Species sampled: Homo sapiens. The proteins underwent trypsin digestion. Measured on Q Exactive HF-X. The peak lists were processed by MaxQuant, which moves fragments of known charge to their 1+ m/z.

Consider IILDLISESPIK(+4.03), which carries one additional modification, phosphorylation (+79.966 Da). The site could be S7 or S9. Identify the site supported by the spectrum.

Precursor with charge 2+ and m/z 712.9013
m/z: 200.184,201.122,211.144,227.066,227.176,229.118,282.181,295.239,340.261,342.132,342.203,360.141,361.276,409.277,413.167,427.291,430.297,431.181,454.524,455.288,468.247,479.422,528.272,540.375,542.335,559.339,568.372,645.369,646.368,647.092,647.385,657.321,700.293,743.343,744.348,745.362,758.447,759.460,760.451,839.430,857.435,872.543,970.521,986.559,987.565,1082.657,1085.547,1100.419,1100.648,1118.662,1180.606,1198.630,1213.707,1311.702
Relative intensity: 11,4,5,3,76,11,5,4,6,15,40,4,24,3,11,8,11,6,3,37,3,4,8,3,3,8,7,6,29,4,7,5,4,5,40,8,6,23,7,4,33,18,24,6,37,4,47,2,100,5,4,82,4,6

The signal assigned to y4 at 528.272 and y5 at 657.321 is compatible with S9 and not with S7. The position is S9, as in IILDLISES(+79.97)PIK(+4.03).

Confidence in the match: very high
Explained peaks: [(361.276, "y3"), (528.272, "y4"), (657.321, "y5"), (744.348, "y6"), (857.435, "y7"), (970.521, "y8"), (1085.547, "y9"), (1198.630, "y10"), (227.176, "b2"), (340.261, "b3"), (455.288, "b4"), (568.372, "b5"), (430.297, "y4-H3PO4"), (559.339, "y5-H3PO4"), (646.368, "y6-H3PO4"), (759.460, "y7-H3PO4"), (839.430, "y7-H2O"), (872.543, "y8-H3PO4"), (987.565, "y9-H3PO4"), (1100.648, "y10-H3PO4"), (427.291, "a4"), (540.375, "a5"), (201.122, "IS internal"), (211.144, "PI internal"), (229.118, "LD internal"), (342.203, "ILD internal"), (745.362, "y6 13C"), (760.451, "y7-H3PO4 13C")]